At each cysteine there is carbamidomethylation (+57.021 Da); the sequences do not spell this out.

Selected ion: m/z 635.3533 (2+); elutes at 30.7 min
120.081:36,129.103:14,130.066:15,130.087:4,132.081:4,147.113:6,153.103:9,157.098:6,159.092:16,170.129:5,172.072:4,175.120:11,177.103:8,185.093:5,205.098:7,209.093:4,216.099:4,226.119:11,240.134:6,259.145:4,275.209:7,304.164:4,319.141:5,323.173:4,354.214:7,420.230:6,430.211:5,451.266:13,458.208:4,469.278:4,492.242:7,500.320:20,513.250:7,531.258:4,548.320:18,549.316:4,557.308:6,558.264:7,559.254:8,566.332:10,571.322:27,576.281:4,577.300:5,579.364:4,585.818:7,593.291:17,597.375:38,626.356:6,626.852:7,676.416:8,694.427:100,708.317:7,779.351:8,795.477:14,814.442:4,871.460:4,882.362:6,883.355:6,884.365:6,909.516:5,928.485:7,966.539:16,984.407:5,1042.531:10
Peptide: VGFGNTPPPQKK
Certainty: 99%
Competing matches: none found
Modifications: none
Theoretical neutral mass: 1268.6877 Da
Error: +3.4 ppm
Share of listed intensity explained: 60%
Protein match: ADP-ribosylation factor GTPase-activating protein 1 (ARFGAP1, Q8N6T3)
Taxon: Homo sapiens
Assignments: 120.081 = F immonium, 129.103 = a2, 130.087 = y1-NH3, 147.113 = y1, 157.098 = b2, 172.072 = GN internal, 177.103 = GF-CO internal, 205.098 = GF internal, 216.099 = NT internal, 226.119 = PQ internal, 275.209 = y2, 304.164 = b3, 319.141 = FGN internal, 323.173 = PPQ internal, 354.214 = PQK internal, 451.266 = PPQK internal, 458.208 = b5-NH3, 500.320 = y4, 548.320 = PPPQK internal, 557.308 = y10++, 558.264 = b6-H2O, 559.254 = b6-NH3, 576.281 = b6, 577.300 = y11-NH3++, 585.818 = y11++, 597.375 = y5, 694.427 = y6, 795.477 = y7, 909.516 = y8, 966.539 = y9

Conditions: The sample material stems from Homo sapiens. Tandem mass spectra were obtained by HCD.